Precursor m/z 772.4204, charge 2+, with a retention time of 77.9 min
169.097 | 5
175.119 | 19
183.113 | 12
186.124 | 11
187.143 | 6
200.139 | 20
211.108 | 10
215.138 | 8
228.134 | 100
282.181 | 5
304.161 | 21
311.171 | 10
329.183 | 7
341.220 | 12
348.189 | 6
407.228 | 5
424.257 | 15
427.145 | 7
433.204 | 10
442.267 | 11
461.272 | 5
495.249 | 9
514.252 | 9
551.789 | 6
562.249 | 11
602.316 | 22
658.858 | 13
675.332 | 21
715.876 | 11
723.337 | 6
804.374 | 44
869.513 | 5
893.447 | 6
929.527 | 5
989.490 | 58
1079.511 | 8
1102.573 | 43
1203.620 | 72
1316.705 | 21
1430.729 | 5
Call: INITLK[Carbamidomethyl]ELEEER
Estimated probability: 90%
Not ruled out: none in contention
Modified residues: carbamidomethylation on K6; Molecular formula: C66H114N18O24; Theoretical neutral mass: 1542.8253 Da; From protein: Malate dehydrogenase (mdh, Q1LKG0); Measured neutral mass: 1542.826 Da
What each peak is: 175.119 -> y1; 187.143 -> IT-CO internal; 200.139 -> a2; 211.108 -> b2-NH3; 215.138 -> IT internal; 228.134 -> b2; 304.161 -> y2; 311.171 -> NIT-H2O internal; 329.183 -> NIT internal; 341.220 -> b3; 424.257 -> b4-H2O; 433.204 -> y3; 442.267 -> b4; 495.249 -> y7^2; 551.789 -> y8^2; 562.249 -> y4; 602.316 -> y9^2; 658.858 -> y10^2; 675.332 -> y5; 715.876 -> y11^2; 804.374 -> y6; 869.513 -> b7; 989.490 -> y7; 1102.573 -> y8; 1203.620 -> y9; 1316.705 -> y10

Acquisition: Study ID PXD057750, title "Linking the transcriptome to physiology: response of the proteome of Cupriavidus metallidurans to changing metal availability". The sample was sourced from Cupriavidus metallidurans CH34. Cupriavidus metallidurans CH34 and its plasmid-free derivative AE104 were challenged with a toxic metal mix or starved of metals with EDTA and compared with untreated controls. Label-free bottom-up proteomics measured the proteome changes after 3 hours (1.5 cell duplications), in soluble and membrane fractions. Recorded for this sample: medium: Tris-buffered mineral salt medium with sodium gluconate. Enzymatic digestion was performed using trypsin. Spectra from Orbitrap Exploris 480, fragmentation method HCD.